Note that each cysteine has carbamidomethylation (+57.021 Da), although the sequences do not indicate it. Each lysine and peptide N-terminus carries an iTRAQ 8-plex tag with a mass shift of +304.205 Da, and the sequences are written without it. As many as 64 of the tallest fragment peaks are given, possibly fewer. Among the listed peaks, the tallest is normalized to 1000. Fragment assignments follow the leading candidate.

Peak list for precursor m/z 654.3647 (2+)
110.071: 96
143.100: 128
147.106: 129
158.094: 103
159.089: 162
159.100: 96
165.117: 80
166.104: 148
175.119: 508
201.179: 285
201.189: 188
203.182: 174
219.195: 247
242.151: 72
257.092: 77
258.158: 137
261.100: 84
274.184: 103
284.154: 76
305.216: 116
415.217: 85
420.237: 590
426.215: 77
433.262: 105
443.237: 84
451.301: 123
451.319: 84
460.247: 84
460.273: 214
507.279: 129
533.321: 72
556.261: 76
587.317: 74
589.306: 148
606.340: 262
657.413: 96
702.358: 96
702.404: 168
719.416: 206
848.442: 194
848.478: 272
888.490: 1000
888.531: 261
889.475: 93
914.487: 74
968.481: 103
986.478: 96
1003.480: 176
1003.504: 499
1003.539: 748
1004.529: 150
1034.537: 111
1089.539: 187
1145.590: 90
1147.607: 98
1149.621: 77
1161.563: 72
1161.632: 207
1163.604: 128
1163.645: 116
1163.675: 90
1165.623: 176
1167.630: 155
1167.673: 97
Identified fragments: 175.119 [y1 +R], 274.184 [y2 +V], 460.273 [y3 +W], 589.306 [y4 +E], 702.404 [y5 +L], 888.490 [y7 +SV], 420.237 [b1 +D], 507.279 [b2 +S], 606.340 [b3 +V], 719.416 [b4 +L], 848.478 [b5 +E], 1034.537 [b6 +W], 158.094 [y1-NH3], 443.237 [y3-NH3], 159.089 [W immonium]
Sequences that fit:
1. DSVLEWVR [0.99]
Mods: only the fixed ones | Molecular formula: C52[13C]7H94N15[15N]O17 | Error: -3.0 ppm | Share of listed intensity explained: 37% | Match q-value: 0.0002 | Measured neutral mass: 1306.715 Da | Order taken from the database: none

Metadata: Organism of origin: Felis catus. The sample: time: 7 days post-infection. Peptides were generated by digestion with trypsin. Acquisition was done on TripleTOF 5600.